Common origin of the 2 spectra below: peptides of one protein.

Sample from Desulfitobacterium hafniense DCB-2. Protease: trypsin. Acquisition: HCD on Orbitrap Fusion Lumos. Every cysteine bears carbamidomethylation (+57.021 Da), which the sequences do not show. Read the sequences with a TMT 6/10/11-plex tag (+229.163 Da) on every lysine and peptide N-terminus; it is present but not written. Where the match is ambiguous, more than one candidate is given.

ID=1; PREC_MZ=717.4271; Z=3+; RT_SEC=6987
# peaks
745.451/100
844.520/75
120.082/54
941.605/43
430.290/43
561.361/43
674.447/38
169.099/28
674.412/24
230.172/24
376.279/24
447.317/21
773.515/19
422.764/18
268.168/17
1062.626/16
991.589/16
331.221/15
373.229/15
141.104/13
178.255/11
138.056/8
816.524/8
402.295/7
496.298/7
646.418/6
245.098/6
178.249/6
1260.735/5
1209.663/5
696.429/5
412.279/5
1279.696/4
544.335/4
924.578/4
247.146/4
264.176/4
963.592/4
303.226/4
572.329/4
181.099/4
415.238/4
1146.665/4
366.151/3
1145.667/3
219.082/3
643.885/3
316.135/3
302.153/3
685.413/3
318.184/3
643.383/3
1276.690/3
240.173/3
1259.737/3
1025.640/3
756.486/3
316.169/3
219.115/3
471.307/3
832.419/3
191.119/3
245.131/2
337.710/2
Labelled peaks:
376.279,y_1
447.317,y_2
561.361,y_3
674.447,y_4
773.515,y_5
941.605,y_7
471.307,y_7²⁺
331.221,b_1
430.290,b_2
674.412,b_4
745.451,b_5
844.520,b_6
991.589,b_7
1062.626,b_8
1209.663,b_9
544.335,y_3-NH3
756.486,y_5-NH3
924.578,y_7-NH3
412.279,b_2-H2O
1145.667,b_9-CH4SO
303.226,a_1
402.295,a_2
646.418,a_4
816.524,a_6
963.592,a_7
141.104,internal-PA-CO
169.099,internal-PA
191.119,internal-FA-CO
219.082,internal-AM[Oxidation]
219.115,internal-FA
245.098,internal-M[Oxidation]P
245.131,internal-PF
247.146,internal-VF
268.168,internal-PAV
316.135,internal-AM[Oxidation]P
316.169,internal-PFA
318.184,internal-FAV
366.151,internal-FAM[Oxidation]
415.238,internal-VPFA
120.082,immonium F
230.172,whole tag
1146.665,b_9-CH4SO+i
Peptide candidates:
- TVPFAVFAM[Oxidation]PAVINAK (very high, 99%)

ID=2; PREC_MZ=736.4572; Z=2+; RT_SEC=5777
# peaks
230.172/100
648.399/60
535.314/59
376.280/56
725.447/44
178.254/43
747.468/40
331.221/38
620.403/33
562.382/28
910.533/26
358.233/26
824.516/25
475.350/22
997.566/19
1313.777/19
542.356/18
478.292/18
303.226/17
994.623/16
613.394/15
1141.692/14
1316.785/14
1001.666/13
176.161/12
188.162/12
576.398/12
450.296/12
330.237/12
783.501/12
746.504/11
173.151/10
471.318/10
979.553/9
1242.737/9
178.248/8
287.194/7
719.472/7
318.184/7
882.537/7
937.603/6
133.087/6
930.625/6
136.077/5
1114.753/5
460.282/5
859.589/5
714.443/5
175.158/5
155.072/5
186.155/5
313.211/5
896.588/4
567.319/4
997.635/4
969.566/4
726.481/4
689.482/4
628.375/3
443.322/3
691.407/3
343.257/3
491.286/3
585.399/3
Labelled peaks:
376.280,y_1
475.350,y_2
562.382,y_3
725.447,y_4
824.516,y_5
937.603,y_6
994.623,y_7
1141.692,y_8
331.221,b_1
478.292,b_2
535.314,b_3
648.399,b_4
747.468,b_5
910.533,b_6
997.566,b_7
460.282,b_2-H2O
979.553,b_7-H2O
303.226,a_1
450.296,a_2
620.403,a_4
719.472,a_5
882.537,a_6
969.566,a_7
318.184,internal-FGI
136.077,immonium Y
230.172,whole tag
Peptide candidates:
- TFGIVYSVK (very high, 99%)

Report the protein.
CRISPR-associated protein, CT1132 family (Dhaf_3938, B8FSG4).

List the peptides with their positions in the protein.
TFGIVYSVK (117-125), TVPFAVFAMPAVINAK (178-193).

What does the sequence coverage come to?
The coverage comes to 25 of 316 residues, or 8%.